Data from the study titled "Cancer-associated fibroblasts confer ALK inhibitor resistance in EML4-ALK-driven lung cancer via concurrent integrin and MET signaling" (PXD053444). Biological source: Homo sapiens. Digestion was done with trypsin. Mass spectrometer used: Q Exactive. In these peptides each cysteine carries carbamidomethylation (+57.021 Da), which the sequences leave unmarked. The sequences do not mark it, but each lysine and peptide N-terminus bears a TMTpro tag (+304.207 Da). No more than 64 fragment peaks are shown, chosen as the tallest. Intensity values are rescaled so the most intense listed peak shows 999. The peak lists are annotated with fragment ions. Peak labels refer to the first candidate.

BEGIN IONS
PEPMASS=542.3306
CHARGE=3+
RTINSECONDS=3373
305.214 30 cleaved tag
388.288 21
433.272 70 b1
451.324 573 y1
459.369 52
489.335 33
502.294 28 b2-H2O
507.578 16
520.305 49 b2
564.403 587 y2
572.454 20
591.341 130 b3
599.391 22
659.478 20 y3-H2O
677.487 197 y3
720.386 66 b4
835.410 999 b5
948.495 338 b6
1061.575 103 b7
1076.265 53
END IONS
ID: QSAEDILLK, almost certain, 99%
PTMs: only the fixed ones | Elemental formula: C60[13C]14H127N13[15N]4O22 | Calculated mass: 1623.9693 Da | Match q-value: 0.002 | Protein: Laminin subunit beta-1 (LAMB1, P07942) | Neutral mass: 1623.970 Da | Order not fixed by the main ion series: none